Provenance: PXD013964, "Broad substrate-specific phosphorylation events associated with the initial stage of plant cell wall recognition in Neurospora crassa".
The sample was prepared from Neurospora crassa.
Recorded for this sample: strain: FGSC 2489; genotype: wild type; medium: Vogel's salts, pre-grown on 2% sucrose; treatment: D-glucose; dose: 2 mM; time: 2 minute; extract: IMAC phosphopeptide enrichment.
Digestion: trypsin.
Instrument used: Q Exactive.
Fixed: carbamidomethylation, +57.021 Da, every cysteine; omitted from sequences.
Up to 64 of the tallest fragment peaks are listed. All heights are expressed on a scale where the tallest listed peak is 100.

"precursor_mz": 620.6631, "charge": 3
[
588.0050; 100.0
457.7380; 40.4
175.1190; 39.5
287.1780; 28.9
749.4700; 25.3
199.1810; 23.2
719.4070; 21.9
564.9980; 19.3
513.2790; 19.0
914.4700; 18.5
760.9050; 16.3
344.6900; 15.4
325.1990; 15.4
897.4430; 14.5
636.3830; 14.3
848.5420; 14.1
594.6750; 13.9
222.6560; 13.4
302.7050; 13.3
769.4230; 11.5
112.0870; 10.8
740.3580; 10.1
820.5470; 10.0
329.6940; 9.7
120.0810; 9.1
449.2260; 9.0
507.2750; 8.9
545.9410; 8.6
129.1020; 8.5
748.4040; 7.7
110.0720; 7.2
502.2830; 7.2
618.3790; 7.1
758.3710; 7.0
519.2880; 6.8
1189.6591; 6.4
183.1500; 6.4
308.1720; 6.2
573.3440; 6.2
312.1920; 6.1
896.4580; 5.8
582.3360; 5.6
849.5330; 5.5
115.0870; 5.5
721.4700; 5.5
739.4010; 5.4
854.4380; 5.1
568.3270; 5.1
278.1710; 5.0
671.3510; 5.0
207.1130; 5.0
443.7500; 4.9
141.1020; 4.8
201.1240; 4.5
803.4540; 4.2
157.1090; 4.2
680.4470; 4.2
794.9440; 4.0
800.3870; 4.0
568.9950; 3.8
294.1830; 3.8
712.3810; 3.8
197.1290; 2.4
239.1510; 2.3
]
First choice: S[+79.9663]VRPLTLVPEDELRR
Confidence: 99%
Calculated monoisotopic mass: 1858.9666 Da; Precursor error: +0.5 ppm; Share of listed intensity explained: 65%; Bond coverage: 8 of 14; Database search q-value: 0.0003; Source protein: GATA-type transcription factor sre (sre, Q1K8E7); Protein positions: 378-392; Protein's organism: Neurospora crassa; Precursor neutral mass: 1858.967 Da; Order taken from the database: V2-R3, P4-L7, P9-E10, L13-R14
Fragment ions: 175.12: y1, 222.66: y3^2, 573.34: y4, 287.18: y4^2, 344.69: y5^2, 914.47: y7, 457.74: y7^2, 507.28: y8^2, 719.41: y12^2, 565.00: y14^3, 157.11: y1-H2O, 278.17: y4-H2O^2, 671.35: y5-NH3, 800.39: y6-NH3, 896.46: y7-H2O, 897.44: y7-NH3, 449.23: y7-NH3^2, 325.20: b3-H3PO4, 636.38: b6-H3PO4, 749.47: b7-H3PO4, 848.54: b8-H3PO4, 513.28: b9-H2O^2, 1189.66: b11-H3PO4, 588.01: prec-H3PO4^3, 197.13: internal VP, 294.18: internal PLT-H2O, 312.19: internal PLT, 740.36: internal PEDELR, 112.09: imm. R-NH3